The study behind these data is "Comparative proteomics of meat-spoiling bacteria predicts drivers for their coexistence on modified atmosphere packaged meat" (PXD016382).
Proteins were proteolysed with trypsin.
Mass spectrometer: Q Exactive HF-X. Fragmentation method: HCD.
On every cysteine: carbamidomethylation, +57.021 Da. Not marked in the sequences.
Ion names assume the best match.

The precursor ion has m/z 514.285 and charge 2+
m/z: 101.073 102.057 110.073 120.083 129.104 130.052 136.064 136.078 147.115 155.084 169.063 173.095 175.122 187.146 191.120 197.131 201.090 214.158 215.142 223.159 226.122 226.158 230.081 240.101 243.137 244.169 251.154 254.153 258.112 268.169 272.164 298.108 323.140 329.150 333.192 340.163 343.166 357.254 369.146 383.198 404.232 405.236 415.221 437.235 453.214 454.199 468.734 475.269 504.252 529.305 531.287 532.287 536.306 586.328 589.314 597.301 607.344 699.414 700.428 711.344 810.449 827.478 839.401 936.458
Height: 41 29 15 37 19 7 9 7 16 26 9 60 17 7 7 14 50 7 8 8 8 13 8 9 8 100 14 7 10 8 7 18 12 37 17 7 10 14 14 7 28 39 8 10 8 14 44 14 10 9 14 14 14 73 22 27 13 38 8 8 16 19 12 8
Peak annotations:
147.115,y1 +K
244.169,y2 +P
357.254,y3 +I
529.305,y5 +GD
586.328,y6 +G
699.414,y7 +L
827.478,y8 +Q
201.090,b2 +AE
329.150,b3 +Q
129.104,y1-H2O
226.158,y2-H2O
810.449,y8-NH3
405.236,y8-H2O++
173.095,a2
230.081,internal GGD
343.166,internal LGGD
383.198,internal GDIP
101.073,imm. Q
102.057,imm. E
Suggested sequence: AEQLGGDIPK
Confidence in the match: very high, 99%
Mods: none; Molecular formula: C44H74N12O16; Intensity explained: 50%; Bond coverage: 7 of 9; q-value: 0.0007; Protein: 3-dehydroquinate dehydratase (aroD, A0A1D2KP01); Measured neutral mass: 1026.555 Da; Order not fixed by the main ion series: A1-E2, G6-D7
Probable co-eluting peptide: EGEAFAPGANPMHGR (3+), giving y1 175.122, y5 597.301, y6 711.344, y8 839.401, y9 936.458